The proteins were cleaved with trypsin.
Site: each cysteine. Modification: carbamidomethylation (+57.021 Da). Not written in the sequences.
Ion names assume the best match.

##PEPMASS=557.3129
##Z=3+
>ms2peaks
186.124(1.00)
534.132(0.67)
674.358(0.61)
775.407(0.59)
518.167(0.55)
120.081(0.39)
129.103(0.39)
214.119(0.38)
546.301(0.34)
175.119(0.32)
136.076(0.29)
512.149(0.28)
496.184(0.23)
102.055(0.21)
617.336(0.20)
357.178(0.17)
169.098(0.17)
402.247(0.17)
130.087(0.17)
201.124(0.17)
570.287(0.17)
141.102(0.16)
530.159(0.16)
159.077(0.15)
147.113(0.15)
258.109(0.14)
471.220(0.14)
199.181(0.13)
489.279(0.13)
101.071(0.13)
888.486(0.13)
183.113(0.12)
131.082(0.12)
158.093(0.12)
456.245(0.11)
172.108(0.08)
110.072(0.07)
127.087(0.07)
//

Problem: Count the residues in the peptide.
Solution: Residue count: 18.

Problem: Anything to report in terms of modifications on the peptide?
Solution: No.

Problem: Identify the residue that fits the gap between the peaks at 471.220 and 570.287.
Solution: The step is 99.067; valine (V) has residue mass 99.068 and matches it.

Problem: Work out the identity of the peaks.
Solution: y1 = 175.12, y4 = 402.25, y5 = 489.28, y6 = 546.30, y7 = 617.34, y8 = 674.36, y9 = 775.41, y10 = 888.49, b2 = 214.12, b5 = 471.22, b6 = 570.29, y1-NH3 = 158.09, a2 = 186.12, internal-TG-CO = 131.08, internal-TG = 159.08, internal-AGE = 258.11, internal-VAGE = 357.18, imm(E) = 102.06

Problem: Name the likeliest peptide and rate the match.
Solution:
#1 NVAGEVVLITGAGSGLGR, 99%

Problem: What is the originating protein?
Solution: Short chain dehydrogenase/reductase family 16C, member 5 (Sdr16c5, D3ZS85), residues 37 to 54.